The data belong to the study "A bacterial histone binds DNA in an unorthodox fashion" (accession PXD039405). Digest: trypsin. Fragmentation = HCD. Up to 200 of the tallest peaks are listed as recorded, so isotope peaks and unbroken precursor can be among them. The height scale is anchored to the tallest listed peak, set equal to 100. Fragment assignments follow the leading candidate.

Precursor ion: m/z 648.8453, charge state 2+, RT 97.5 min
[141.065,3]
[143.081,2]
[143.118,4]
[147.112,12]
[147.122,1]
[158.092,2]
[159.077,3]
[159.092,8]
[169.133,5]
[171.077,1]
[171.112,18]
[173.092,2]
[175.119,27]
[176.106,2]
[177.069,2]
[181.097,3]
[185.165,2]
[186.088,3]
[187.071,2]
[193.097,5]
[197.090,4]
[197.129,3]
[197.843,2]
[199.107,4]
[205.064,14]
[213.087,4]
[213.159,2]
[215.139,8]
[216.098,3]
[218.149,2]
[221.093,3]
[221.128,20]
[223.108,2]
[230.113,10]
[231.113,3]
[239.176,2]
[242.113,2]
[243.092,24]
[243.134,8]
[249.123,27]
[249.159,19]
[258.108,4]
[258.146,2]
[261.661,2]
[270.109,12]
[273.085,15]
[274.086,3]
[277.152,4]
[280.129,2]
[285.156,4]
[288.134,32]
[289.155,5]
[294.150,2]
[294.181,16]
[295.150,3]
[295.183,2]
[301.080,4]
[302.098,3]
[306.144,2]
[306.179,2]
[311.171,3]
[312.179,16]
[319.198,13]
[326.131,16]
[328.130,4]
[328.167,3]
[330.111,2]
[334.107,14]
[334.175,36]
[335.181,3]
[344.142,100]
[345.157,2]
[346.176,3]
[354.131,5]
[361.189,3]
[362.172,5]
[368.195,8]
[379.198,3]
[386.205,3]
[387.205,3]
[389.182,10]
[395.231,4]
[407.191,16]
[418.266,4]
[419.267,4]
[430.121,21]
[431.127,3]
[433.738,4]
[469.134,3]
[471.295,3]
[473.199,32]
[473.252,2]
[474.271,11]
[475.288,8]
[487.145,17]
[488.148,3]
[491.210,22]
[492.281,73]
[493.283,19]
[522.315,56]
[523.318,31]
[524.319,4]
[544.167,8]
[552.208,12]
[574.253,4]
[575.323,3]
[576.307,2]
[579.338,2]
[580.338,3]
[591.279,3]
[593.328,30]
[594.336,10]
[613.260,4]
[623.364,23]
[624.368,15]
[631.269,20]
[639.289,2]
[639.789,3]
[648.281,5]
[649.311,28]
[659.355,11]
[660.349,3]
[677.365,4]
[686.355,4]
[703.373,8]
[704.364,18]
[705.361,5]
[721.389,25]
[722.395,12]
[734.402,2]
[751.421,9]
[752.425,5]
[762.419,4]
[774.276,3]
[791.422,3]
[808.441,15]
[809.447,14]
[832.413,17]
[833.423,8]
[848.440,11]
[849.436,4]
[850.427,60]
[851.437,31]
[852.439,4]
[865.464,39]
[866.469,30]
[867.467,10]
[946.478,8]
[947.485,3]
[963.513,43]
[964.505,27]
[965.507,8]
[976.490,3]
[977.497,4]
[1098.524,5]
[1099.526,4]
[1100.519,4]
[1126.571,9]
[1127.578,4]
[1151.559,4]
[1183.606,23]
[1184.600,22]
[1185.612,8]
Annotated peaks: 143.118 (a2), 147.112 (y1), 171.112 (b2), 277.152 (y2-NH3), 294.181 (y2), 295.183 (y2 M+1), 306.179 (a3), 328.167 (internal PTF-H2O), 334.175 (b3), 335.181 (b3 M+1), 346.176 (internal PTF), 395.231 (y3), 473.252 (y8-H2O++), 474.271 (y4-H2O), 492.281 (y4), 493.283 (y4 M+1), 575.323 (y5-H2O), 576.307 (b5), 593.328 (y5), 594.336 (y5 M+1), 686.355 (b6-H2O), 703.373 (y6-H2O), 704.364 (b6), 705.361 (b6 M+1), 721.389 (y6), 722.395 (y6 M+1), 832.413 (y7-H2O), 833.423 (y7-H2O M+1), 850.427 (y7), 851.437 (y7 M+1), 852.439 (y7 M+2), 946.478 (y8-NH3), 947.485 (y8-NH3 M+1), 963.513 (y8), 1126.571 (y9), 1127.578 (y9 M+1), 1183.606 (y10), 1184.600 (y10 M+1), 1185.612 (y10 M+2)
Assignment: LGYLEQTPTFK
Reliability: confident, 99%
Alternatives: none
Chemical formula: C61H93N13O18; Mass error: -0.1 ppm; Bond coverage: 10 of 10; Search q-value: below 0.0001; Source protein: ABC transporter ATP-binding protein (B9G79_13625, A0A1Z3NAS3); Protein positions: 68-78; Observed mass: 1295.676 Da; Residues whose order the peaks leave open: none